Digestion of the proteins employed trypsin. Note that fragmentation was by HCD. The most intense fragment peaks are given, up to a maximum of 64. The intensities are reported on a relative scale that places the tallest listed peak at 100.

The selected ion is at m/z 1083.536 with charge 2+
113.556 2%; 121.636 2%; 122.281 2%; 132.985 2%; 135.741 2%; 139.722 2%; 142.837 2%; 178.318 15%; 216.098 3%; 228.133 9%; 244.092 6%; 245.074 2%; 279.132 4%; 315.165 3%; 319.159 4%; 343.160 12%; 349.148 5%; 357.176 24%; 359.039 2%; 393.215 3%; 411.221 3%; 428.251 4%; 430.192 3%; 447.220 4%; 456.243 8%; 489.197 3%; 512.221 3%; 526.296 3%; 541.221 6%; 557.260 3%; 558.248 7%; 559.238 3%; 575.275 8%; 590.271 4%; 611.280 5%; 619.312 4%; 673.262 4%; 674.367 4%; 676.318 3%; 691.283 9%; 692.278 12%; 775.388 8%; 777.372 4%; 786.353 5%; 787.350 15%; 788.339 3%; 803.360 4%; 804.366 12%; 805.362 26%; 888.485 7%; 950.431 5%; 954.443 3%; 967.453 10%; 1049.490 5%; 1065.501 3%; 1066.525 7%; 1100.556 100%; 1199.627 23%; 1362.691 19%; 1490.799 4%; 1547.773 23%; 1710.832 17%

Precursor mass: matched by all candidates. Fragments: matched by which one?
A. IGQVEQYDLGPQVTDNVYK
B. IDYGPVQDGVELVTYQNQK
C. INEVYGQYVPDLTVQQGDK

INEVYGQYVPDLTVQQGDK, listed as C. b and y ions matched in the spectrum: 0 for A, 0 for B and 17 for C.

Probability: 0.99
Matched peaks: 1100.556 = y10; 357.176 = b3; 1199.627 = y11; 1547.773 = y14; 1362.691 = y12; 1710.832 = y15; 787.350 = b7-NH3; 343.160 = int NEV; 967.453 = b8; 228.133 = b2; 575.275 = y5; 456.243 = b4; 775.388 = y7; 1066.525 = b9; 558.248 = y5-NH3; 888.485 = y8; 244.092 = int NE; 950.431 = b8-NH3; 349.148 = int YGQ; 1049.490 = b9-NH3; 428.251 = a4; 447.220 = y4; 619.312 = b5; 319.159 = y3; 557.260 = y5-H2O; 430.192 = y4-NH3; 676.318 = b6; 216.098 = int NE-CO